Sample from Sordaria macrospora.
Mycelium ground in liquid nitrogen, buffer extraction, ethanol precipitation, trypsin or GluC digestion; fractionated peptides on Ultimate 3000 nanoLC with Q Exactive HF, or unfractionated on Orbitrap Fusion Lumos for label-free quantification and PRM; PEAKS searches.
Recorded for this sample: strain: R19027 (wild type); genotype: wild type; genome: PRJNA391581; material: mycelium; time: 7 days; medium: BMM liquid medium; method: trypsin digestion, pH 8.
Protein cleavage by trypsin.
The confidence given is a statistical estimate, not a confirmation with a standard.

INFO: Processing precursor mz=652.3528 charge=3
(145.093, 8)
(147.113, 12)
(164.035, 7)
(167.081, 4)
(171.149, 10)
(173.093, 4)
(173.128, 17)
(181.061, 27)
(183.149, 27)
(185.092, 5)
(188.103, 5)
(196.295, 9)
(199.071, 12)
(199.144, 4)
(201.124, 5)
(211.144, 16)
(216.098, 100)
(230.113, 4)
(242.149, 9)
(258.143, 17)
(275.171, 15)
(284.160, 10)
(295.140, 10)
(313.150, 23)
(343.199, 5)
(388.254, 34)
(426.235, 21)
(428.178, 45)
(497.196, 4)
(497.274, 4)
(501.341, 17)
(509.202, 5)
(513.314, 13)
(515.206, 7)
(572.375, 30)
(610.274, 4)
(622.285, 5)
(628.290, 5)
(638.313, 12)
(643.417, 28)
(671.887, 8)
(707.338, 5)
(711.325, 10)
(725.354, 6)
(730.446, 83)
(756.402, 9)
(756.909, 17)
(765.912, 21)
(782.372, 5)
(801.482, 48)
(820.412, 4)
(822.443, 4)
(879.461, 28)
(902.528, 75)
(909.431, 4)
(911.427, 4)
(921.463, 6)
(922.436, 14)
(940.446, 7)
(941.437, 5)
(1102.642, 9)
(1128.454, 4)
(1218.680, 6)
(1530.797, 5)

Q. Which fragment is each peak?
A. y1 = 147.11; internal-PS-H2O = 167.08; internal-TA = 173.09; internal-SL-CO = 173.13; internal-PL-CO = 183.15; internal-PS = 185.09; a2 = 188.10; b2-NH3 = 199.07; internal-SL = 201.12; internal-PL = 211.14; b2 = 216.10; internal-ASA = 230.11; internal-LQ = 242.15; y2-NH3 = 258.14; y2 = 275.17; b3-H2O = 295.14; b3 = 313.15; internal-SAAI = 343.20; y3 = 388.25; b4 = 426.24; internal-PSQD = 428.18; y4 = 501.34; internal-PSQDS = 515.21; y5 = 572.38; internal-PSQDSL = 628.29; internal-PLPSQD = 638.31; y6 = 643.42; y7 = 730.45; y15-H2O(2+) = 756.40; y15-H2O(2+) iso1 = 756.91; y8 = 801.48; y9 = 902.53; b9-H2O = 922.44; b9 = 940.45; y11 = 1102.64

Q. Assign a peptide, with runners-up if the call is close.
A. SQPLPSQDSLTASAAILQK
Estimated confidence: 98%